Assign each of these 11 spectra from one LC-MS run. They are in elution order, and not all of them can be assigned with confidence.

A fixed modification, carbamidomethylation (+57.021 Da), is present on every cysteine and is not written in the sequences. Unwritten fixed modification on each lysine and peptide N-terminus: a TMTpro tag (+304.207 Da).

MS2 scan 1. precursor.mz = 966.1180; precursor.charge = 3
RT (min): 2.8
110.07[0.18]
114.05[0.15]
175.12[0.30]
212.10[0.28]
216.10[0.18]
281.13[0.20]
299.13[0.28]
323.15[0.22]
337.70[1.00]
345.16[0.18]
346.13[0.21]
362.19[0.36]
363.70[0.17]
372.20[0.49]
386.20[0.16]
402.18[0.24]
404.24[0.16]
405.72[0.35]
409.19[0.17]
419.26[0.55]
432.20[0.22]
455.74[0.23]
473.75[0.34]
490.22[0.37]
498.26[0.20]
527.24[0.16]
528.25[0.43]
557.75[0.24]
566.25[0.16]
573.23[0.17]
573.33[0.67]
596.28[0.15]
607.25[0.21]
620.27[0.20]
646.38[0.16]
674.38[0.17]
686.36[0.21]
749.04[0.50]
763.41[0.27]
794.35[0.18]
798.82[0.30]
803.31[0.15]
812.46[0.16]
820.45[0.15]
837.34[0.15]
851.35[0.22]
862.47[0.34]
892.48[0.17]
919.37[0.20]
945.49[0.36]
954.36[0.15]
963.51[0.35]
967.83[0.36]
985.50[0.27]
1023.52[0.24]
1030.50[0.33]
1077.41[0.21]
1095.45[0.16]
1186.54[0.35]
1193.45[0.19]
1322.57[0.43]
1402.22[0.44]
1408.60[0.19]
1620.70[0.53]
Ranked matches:
1) NPGTSTTPSQPNSAGVQDTEMGPCR isolated at M+3 - 0.90
Calculated monoisotopic mass: 2892.3303 Da | Species: Homo sapiens | Neutral mass: 2895.332 Da (M+3 peak)
Annotation:
- y1, 175.12
- b1, 419.26
- y3, 432.20
- b3, 573.33
- y5, 620.27
- a4, 646.38
- b4, 674.38
- b6, 862.47
- b7-H2O, 945.49
- b7, 963.51

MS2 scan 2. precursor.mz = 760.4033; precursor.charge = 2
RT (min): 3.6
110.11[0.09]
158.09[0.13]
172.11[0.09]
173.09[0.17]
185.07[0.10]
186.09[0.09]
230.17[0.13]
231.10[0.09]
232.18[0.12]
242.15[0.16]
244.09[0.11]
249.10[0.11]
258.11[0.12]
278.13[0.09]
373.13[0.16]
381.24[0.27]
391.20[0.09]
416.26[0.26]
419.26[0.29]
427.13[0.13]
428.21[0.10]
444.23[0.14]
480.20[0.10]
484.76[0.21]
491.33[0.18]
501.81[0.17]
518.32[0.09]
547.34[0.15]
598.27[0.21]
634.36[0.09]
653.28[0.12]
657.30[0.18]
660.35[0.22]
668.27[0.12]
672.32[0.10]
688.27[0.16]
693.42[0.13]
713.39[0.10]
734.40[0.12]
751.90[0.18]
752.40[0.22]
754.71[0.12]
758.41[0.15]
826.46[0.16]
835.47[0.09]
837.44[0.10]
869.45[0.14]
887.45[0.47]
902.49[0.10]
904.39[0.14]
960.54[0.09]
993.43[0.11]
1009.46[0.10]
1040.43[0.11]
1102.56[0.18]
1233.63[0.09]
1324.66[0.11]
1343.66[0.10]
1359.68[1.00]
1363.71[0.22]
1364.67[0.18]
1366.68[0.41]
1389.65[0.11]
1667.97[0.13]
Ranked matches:
1) NVDEVGGEALGR - 0.70
2) something else - 0.30
Neutral mass: 1518.792 Da
Annotation:
- y1-NH3, 158.09
- y4, 416.26
- b1, 419.26
- y9 2+, 444.23
- b2, 518.32
- y8, 758.41
- y9, 887.45

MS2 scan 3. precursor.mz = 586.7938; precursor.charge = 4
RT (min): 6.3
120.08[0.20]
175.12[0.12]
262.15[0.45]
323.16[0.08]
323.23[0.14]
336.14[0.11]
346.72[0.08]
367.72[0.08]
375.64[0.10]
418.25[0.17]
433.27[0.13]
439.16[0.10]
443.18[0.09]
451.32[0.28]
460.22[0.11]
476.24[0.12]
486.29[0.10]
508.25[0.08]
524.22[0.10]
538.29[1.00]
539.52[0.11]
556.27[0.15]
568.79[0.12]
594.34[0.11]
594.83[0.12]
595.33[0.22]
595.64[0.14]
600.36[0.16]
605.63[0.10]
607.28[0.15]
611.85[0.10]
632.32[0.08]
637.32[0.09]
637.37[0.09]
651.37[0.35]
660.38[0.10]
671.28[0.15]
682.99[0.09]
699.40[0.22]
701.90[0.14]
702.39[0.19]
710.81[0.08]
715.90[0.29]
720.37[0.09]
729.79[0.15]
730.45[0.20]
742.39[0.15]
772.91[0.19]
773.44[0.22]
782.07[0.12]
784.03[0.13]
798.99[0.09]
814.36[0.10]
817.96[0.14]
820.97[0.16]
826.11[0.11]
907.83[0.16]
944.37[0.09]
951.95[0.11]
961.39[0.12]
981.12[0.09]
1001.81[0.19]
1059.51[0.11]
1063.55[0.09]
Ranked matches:
1) EQIREDILENQFM(+15.99)DSR isolated at M+1 - 0.99
Calculated monoisotopic mass: 2342.1497 Da | Species: Homo sapiens | Neutral mass: 2343.146 Da (M+1 peak)
Annotation:
- F immonium, 120.08
- y1, 175.12
- y2, 262.15
- y5 2+, 336.14
- y4-CH4SO, 460.22
- y4, 524.22
- b6 2+, 538.29
- b7 2+, 594.83
- b7 2+ M+1, 595.33
- y5-CH4SO, 607.28
- y15 3+, 637.32
- b8 2+, 651.37
- y5, 671.28
- b9 2+, 715.90
- b10 2+, 772.91

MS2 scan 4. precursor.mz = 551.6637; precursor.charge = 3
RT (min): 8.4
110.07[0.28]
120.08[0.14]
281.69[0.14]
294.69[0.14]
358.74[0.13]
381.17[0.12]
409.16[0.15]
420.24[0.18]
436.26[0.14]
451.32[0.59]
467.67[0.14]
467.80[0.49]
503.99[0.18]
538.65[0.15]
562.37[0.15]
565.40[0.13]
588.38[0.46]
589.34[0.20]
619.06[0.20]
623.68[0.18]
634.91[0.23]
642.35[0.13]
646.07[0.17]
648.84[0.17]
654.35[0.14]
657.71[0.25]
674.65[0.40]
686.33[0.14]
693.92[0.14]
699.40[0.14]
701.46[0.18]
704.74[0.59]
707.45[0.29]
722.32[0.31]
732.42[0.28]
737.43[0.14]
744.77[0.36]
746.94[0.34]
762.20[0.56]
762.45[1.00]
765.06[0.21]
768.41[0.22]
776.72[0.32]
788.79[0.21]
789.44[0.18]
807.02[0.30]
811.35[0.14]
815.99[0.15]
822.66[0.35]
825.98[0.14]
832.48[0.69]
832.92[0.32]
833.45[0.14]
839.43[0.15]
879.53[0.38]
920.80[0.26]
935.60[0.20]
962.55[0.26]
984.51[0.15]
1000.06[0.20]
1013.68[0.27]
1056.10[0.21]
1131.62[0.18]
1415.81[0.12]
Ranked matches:
1) MAFNALIHK - 0.99
Calculated monoisotopic mass: 1651.9729 Da | Mass error: -2.2 ppm | Species: Homo sapiens | Neutral mass: 1651.969 Da
Annotation:
- H immonium, 110.07
- F immonium, 120.08
- y2 2+, 294.69
- b1, 436.26
- y1, 451.32
- y2, 588.38
- b3, 654.35
- y3, 701.46
- b4, 768.41
- b5, 839.43

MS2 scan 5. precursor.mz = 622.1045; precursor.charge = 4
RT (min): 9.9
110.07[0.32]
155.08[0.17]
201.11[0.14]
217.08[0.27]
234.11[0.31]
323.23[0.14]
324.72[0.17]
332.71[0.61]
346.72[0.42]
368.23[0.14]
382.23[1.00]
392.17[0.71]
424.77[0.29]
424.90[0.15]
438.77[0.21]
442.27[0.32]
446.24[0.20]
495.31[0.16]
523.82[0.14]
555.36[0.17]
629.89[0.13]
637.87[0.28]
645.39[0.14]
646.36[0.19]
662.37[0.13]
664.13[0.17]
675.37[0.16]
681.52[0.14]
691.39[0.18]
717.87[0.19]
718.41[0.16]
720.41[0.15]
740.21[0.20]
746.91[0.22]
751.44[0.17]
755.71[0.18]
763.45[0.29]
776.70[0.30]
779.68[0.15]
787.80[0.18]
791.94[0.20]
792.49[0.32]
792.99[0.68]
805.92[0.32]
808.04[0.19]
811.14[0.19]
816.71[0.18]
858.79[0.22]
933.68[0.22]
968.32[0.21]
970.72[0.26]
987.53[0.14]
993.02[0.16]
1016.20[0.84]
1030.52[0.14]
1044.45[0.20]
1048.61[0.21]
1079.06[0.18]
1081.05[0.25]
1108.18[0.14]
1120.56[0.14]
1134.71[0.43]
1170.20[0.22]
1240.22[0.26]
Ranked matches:
1) HLHAILGPMLLNRPLDGVTN - 0.99
Calculated monoisotopic mass: 2484.3960 Da | Mass error: -2.8 ppm | Species: Homo sapiens | Neutral mass: 2484.389 Da
Annotation:
- H immonium, 110.07
- y2-NH3, 217.08
- y2, 234.11
- b3 2+, 346.72
- b4 2+, 382.23
- b5 2+, 438.77
- b1, 442.27
- b6 2+, 495.31
- b7 2+, 523.82
- b2, 555.36
- b9 2+, 637.87
- b17 3+, 718.41
- b18 3+, 751.44
- b4, 763.45
- b16 2+, 1048.61

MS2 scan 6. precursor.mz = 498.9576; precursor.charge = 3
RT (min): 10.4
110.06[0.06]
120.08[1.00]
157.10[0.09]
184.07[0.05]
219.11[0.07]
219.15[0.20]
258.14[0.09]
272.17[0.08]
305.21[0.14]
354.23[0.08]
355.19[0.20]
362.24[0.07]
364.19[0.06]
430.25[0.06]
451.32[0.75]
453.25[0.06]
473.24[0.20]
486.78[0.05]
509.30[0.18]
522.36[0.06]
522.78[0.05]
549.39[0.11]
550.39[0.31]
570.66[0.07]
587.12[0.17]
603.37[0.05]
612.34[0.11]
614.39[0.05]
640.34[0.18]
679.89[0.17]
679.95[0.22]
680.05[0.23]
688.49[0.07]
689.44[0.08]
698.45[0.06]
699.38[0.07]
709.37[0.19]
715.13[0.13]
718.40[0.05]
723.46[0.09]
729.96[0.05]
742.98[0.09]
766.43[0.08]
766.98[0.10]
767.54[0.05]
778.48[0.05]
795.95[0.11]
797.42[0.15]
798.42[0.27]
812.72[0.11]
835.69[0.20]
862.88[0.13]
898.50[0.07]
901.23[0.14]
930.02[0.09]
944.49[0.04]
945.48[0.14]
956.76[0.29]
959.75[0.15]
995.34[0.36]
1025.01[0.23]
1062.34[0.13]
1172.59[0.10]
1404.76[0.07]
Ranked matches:
1) GFMSAFVK - 0.99
Calculated monoisotopic mass: 1493.8562 Da | Mass error: -3.5 ppm | Species: Homo sapiens | Neutral mass: 1493.851 Da
Annotation:
- F immonium, 120.08
- tag ion, 305.21
- b1, 362.24
- y1, 451.32
- b2, 509.30
- y2, 550.39
- a3, 612.34
- b3, 640.34
- b4-H2O, 709.37
- b5, 798.42
- b6, 945.48

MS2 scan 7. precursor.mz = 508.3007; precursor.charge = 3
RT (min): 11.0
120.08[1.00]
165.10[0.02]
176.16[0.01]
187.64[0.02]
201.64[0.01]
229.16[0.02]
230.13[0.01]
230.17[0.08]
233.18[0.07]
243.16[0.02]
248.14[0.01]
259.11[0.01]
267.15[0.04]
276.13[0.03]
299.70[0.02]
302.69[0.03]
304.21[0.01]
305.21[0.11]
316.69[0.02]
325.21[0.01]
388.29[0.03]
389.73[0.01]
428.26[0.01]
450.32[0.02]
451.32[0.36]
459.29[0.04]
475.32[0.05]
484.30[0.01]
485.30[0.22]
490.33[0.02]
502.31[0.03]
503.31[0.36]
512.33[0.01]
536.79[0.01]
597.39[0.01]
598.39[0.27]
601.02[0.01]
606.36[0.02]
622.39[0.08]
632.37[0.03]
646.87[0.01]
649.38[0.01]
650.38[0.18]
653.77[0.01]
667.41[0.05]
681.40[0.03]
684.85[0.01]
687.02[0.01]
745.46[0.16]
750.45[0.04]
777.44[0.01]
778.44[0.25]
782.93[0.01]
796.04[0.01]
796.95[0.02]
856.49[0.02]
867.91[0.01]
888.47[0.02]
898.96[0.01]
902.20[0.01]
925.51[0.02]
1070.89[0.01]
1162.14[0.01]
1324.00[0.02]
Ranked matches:
1) PTFQFFK - 0.95
Calculated monoisotopic mass: 1521.8841 Da | Mass error: -2.5 ppm | Species: Homo sapiens | Neutral mass: 1521.880 Da
Annotation:
- F immonium, 120.08
- int(FQ), 276.13
- y2 2+, 299.70
- tag ion, 305.21
- y1, 451.32
- a2, 475.32
- b2-H2O, 485.30
- b2, 503.31
- y2, 598.39
- a3, 622.39
- b3-H2O, 632.37
- b3, 650.38
- y3, 745.46
- a4, 750.45
- b4, 778.44
- y4-NH3, 856.49
- b5, 925.51

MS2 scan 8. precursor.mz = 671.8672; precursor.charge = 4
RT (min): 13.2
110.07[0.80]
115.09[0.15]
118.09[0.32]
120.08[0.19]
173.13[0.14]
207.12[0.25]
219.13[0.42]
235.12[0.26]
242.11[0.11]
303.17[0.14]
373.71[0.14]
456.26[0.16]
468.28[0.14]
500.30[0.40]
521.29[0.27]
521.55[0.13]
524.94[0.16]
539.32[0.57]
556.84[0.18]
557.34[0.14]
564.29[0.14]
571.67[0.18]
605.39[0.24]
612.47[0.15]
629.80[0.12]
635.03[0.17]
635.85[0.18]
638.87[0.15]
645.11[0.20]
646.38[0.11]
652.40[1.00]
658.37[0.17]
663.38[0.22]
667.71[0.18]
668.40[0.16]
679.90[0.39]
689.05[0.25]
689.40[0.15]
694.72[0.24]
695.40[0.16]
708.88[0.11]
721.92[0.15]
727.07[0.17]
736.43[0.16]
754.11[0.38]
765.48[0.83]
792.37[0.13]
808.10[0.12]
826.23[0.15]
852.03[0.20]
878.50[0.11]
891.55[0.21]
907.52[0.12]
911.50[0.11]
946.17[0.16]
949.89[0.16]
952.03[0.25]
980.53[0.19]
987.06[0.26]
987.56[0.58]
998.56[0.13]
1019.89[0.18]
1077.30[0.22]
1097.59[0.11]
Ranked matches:
1) YALLPHLYTLFHQAHVAGETV - 0.90
Calculated monoisotopic mass: 2683.4447 Da | Mass error: -1.9 ppm | Species: Homo sapiens | Neutral mass: 2683.440 Da
Annotation:
- H immonium, 110.07
- y1, 118.09
- F immonium, 120.08
- int(PH-CO), 207.12
- y2, 219.13
- int(PH), 235.12
- b1, 468.28
- b6 2+, 500.30
- y14 3+, 524.94
- b2, 539.32
- b7 2+, 556.84
- b3, 652.40
- b14 3+, 658.37
- b9-H2O 2+, 679.90
- b10-H2O 2+, 736.43
- b4, 765.48
- b12-H2O 2+, 878.50
- b14 2+, 987.06
- b14 2+ M+1, 987.56

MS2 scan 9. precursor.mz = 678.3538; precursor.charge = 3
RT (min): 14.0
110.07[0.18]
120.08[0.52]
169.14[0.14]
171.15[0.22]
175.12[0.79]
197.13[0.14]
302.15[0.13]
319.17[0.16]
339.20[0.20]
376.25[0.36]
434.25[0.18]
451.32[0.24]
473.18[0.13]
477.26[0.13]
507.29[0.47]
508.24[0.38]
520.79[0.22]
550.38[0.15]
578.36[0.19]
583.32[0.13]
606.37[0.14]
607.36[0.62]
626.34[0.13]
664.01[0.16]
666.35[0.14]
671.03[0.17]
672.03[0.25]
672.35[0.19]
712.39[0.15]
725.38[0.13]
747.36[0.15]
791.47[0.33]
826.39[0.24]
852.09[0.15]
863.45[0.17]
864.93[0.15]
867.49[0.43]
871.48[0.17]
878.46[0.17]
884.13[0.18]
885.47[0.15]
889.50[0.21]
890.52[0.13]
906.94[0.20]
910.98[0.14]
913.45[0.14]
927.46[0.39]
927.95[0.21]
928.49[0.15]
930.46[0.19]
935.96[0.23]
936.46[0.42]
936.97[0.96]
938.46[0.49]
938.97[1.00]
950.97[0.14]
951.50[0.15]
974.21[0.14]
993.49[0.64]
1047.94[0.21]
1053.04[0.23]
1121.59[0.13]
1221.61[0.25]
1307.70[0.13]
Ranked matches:
1) AMVALIDVFHQYSGR plus a sodium ion in place of a proton (+21.982 Da), site not determined - 0.90
Species: Homo sapiens | Neutral mass: 2032.040 Da
Annotation:
- H immonium, 110.07
- F immonium, 120.08
- y1, 175.12
- y3-NH3, 302.15
- y3, 319.17
- b1, 376.25
- b2, 507.29
- a3, 578.36
- b3, 606.37
- precursor-H2O 3+, 672.35
- b10 2+, 712.39
- y6, 747.36
- y8, 993.49

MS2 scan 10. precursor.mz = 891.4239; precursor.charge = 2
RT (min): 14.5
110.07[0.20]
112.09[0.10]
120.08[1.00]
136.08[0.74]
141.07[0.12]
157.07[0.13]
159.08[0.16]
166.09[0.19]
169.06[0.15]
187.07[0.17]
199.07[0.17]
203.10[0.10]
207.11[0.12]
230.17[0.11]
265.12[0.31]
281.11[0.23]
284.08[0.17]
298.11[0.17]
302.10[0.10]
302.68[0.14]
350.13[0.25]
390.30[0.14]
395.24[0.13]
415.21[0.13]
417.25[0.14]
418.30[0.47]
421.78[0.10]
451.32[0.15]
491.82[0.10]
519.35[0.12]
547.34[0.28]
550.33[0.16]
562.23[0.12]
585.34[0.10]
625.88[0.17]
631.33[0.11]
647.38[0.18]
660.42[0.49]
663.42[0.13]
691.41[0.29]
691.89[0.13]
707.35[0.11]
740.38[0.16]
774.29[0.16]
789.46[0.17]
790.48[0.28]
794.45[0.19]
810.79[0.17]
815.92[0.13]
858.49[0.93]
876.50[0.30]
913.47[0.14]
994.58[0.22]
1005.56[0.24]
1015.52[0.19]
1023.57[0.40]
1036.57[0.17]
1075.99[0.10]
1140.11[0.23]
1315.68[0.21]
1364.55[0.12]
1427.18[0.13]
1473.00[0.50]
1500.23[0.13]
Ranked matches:
1) IEIESFYEGEDF - 0.99
Calculated monoisotopic mass: 1780.8368 Da | Mass error: -2.0 ppm | Species: Homo sapiens | Neutral mass: 1780.833 Da
Annotation:
- F immonium, 120.08
- Y immonium, 136.08
- int(EG-CO), 159.08
- y1, 166.09
- int(EG-H2O), 169.06
- int(EG), 187.07
- y2, 281.11
- int(GED), 302.10
- int(YEG), 350.13
- a1, 390.30
- b1, 418.30
- a2, 519.35
- b2, 547.34
- b3, 660.42
- b4, 789.46
- b5-H2O, 858.49
- b5, 876.50
- b6-H2O, 1005.56
- b6, 1023.57
- b8, 1315.68
- y11, 1364.55

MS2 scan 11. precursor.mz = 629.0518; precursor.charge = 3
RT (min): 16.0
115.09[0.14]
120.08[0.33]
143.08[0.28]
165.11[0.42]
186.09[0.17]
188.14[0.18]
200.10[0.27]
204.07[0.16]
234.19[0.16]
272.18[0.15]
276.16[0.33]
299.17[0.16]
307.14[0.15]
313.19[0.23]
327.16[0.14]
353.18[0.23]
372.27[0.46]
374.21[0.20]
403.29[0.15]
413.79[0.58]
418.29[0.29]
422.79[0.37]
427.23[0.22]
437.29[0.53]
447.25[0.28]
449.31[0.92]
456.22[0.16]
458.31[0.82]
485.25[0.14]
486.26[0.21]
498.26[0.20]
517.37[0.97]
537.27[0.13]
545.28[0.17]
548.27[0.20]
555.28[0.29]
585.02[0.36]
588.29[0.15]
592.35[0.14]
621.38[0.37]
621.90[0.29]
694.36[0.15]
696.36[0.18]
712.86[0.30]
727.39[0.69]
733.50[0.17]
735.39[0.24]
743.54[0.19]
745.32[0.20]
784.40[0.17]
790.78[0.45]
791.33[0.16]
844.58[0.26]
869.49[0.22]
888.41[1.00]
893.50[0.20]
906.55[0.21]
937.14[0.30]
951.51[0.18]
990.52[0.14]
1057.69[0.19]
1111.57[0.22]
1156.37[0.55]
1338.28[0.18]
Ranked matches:
1) VIILTAAAQGIGQAAAL - 0.65
2) something else - 0.35
Neutral mass: 1884.134 Da
Annotation:
- b2, 517.37
- b4, 743.54
- b5, 844.58
- b8, 1057.69

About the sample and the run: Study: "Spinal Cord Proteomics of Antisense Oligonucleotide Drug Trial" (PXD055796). Source species: Homo sapiens. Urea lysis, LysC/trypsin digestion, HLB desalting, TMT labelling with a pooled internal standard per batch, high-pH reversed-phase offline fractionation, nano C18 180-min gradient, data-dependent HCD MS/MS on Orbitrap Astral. Sample details: run type: fraction series; material: spinal cord tissue; extract: high-pH reversed-phase peptide fraction; fraction: 43. Digested with trypsin. Instrument: Orbitrap Astral; fragmentation: HCD.